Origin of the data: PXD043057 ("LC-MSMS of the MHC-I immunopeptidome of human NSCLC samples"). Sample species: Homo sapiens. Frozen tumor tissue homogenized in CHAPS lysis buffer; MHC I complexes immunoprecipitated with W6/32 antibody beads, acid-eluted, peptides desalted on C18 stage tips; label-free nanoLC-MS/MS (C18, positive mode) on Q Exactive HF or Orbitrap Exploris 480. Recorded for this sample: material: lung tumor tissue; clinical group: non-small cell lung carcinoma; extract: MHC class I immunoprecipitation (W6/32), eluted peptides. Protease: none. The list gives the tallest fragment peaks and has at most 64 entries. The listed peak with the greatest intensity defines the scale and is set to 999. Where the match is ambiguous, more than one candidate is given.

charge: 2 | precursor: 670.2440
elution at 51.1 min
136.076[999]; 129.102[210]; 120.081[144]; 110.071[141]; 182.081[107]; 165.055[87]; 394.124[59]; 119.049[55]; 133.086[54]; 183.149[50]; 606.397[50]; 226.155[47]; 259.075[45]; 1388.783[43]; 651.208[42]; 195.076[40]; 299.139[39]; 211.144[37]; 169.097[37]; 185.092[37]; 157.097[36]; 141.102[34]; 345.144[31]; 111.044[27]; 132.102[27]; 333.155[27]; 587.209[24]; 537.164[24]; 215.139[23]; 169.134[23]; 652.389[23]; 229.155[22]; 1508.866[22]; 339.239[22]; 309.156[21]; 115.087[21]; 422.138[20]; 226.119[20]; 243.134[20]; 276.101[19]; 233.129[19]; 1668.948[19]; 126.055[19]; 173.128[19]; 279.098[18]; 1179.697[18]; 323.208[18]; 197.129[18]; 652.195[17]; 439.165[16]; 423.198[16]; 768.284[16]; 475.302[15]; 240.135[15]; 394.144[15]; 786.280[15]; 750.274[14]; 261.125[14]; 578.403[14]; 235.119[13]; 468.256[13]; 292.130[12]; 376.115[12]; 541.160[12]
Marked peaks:
182.081  y1+ +Y
345.144  y2+ +Y
276.101  b2+ +QM[Oxidation]
439.165  b3+ +Y
768.284  y5-H2O+
259.075  b2-NH3+
422.138  b3-NH3+
537.164  b4-NH3+
651.208  b5-H2O+
652.195  b5-NH3+
279.098  internal-YD
394.124  internal-YDD
541.160  internal-M[Oxidation]YDD
136.076  immonium Y
Peptide call: QM[Oxidation]YDDYYYY (high, 99%)
PTMs: oxidation on M2
Precursor mass error: -1.2 ppm
Share of listed intensity explained: 45%
Backbone bonds with an ion: 4 of 8
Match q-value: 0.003
Protein's organism: Homo sapiens
Precursor neutral mass: 1338.473 Da